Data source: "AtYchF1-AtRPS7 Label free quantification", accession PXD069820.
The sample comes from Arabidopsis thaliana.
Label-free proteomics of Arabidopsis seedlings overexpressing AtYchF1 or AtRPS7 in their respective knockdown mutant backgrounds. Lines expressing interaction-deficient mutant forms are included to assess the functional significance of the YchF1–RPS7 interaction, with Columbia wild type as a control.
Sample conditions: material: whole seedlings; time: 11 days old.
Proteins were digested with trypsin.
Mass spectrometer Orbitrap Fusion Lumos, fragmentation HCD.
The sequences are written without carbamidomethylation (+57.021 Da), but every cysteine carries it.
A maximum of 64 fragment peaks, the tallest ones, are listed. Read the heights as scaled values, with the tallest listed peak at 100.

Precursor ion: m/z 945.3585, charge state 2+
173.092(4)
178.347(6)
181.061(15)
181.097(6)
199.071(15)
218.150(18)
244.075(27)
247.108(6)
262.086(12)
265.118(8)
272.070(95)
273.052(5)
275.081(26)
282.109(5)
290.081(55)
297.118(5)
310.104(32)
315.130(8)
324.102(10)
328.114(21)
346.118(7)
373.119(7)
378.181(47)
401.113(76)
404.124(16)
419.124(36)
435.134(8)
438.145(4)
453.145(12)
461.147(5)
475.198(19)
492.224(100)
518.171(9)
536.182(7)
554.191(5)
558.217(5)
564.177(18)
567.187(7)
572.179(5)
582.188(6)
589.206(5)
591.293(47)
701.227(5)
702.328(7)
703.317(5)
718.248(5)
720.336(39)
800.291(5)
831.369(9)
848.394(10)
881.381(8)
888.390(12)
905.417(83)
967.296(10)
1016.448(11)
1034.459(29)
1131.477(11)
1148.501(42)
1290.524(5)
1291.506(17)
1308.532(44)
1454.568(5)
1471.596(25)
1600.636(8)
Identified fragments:
y2	218.150
y3	378.181
y4	492.224
y5	591.293
y6	720.336
y7	848.394
y8	905.417
y9	1034.459
y10	1148.501
y11	1308.532
y12	1471.596
y13	1600.636
b2	290.081
b3	419.124
b4	582.188
y4-NH3	475.198
y6-H2O	702.328
y7-NH3	831.369
y8-NH3	888.390
y9-H2O	1016.448
y10-NH3	1131.477
y11-H2O	1290.524
y11-NH3	1291.506
y12-NH3	1454.568
b2-H2O	272.070
b3-H2O	401.113
b4-H2O	564.177
b7-H2O	967.296
a2	262.086
a4	554.191
internal-CN	275.081
internal-EGQ-H2O	297.118
internal-EGQ	315.130
internal-YC	324.102
internal-NCA	346.118
internal-CNE	404.124
internal-CEY-H2O	435.134
internal-YCN	438.145
internal-CEY	453.145
internal-CNEG	461.147
internal-EYCN	567.187
Proposed peptide: ECEYCNEGQEVNCAK
How sure: confident, 99%
Competing matches: n/a
Molecular formula: C73H112N22O31S3 | Precursor error: -0.1 ppm | Precursor neutral mass: 1888.702 Da | Residues the ladder does not order: E1-C2, A14-K15